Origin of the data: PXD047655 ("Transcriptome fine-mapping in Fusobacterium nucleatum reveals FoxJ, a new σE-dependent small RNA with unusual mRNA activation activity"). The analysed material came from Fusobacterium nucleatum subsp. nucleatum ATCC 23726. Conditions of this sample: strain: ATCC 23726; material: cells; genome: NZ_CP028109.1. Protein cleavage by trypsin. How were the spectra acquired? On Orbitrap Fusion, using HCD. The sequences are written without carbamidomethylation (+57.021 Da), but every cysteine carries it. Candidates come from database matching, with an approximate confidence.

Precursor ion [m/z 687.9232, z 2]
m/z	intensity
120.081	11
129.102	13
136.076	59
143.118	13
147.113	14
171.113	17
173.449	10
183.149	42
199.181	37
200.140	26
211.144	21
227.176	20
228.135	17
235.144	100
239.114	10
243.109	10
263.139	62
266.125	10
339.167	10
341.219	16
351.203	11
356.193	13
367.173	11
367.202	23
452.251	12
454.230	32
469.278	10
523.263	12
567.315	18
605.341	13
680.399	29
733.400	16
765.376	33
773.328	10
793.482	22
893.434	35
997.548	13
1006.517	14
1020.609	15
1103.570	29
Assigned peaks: 129.102 is y1-18; 136.076 is immonium Y; 147.113 is y1; 199.181 is a2; 227.176 is b2; 341.219 is int. NLI; 356.193 is int. LQN; 367.202 is y3; 452.251 is b4-17; 454.230 is y4; 469.278 is b4; 567.315 is y5; 680.399 is y6; 793.482 is y7; 1020.609 is y9
Peptide call: ILQNLILISGYK (confident)
Elemental formula: C65H111N15O17
Calculated mass: 1373.8282 Da
Mass error: +2.6 ppm
Matched intensity: 37%
Backbone bonds with an ion: 9 of 11
Source protein: ATPase (HMPREF0397_0934, D5RCJ9)
Protein's organism: Fusobacterium nucleatum